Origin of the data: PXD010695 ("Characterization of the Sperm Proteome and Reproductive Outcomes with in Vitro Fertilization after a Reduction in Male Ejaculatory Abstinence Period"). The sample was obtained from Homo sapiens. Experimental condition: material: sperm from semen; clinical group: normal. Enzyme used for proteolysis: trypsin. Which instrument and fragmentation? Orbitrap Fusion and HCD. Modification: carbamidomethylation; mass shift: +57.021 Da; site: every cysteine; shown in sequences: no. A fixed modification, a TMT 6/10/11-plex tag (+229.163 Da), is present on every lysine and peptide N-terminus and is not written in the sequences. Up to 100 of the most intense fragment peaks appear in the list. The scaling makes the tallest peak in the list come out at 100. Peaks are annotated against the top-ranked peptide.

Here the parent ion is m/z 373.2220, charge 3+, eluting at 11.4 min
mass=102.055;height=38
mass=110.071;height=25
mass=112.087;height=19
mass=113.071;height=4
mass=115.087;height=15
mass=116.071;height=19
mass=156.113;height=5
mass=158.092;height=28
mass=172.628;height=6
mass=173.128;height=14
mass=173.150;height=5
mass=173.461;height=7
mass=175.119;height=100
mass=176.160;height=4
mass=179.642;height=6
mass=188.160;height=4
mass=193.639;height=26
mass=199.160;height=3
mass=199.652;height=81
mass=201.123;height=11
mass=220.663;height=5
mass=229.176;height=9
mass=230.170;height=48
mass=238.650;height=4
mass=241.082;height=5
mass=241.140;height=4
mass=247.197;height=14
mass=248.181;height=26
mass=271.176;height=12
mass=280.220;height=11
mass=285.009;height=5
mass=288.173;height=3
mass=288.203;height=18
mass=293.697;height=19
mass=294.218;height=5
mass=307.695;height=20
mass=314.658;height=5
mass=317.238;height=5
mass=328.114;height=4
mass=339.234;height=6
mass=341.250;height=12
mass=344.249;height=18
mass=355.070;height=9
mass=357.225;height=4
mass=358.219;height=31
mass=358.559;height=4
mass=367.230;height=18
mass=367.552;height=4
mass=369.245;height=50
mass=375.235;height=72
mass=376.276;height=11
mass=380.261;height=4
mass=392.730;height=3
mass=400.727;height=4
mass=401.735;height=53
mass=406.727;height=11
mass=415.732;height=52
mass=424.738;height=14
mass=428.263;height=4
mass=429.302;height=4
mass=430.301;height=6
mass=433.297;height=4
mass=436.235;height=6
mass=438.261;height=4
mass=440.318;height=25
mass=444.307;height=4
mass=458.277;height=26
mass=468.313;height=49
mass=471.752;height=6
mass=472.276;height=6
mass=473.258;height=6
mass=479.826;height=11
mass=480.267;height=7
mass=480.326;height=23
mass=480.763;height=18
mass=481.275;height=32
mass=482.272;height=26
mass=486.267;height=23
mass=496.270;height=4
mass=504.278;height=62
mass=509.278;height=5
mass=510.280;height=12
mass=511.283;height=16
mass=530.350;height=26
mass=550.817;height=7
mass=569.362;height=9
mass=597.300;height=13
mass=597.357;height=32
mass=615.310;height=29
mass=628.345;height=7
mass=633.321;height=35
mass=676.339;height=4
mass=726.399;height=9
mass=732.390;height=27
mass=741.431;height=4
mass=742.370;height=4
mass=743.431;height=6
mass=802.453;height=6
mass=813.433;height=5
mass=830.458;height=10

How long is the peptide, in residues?
7 residues in total.

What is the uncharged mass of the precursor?
Multiplying (m/z − 1.00728) by 3 gives a neutral mass of 1116.644 Da.

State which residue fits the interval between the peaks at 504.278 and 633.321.
The distance between the peaks is 129.043, which fits the residue mass of glutamate (E), 129.043.

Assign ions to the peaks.
* 102.055 = immonium E
* 112.087 = immonium R-NH3
* 158.092 = y1-NH3+
* 175.119 = y1+
* 193.639 = b1++
* 230.170 = intact tag
* 271.176 = y2-NH3+
* 288.203 = y2+
* 307.695 = b3++
* 357.225 = y3-H2O+
* 375.235 = y3+
* 406.727 = b5-H2O++
* 415.732 = b5++
* 468.313 = b2-NH3+
* 472.276 = b6++
* 486.267 = y4-H2O+
* 504.278 = y4+
* 597.357 = b3-NH3+
* 615.310 = y5-H2O+
* 633.321 = y5+
* 726.399 = b4-NH3+
* 732.390 = y6+
* 743.431 = b4+
* 813.433 = b5-NH3+
* 830.458 = b5+

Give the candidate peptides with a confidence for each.
1) RVEESLR - secure, 99%

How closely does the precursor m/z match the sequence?
The deviation from the calculated m/z of 373.2224 is -1.1 ppm.

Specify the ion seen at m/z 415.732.
The ion b5++ accounts for m/z 415.732: the first 5 residues (RVEES), charge 2+.

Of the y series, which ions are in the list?
y1, y2, y3, y4, y5 and y6.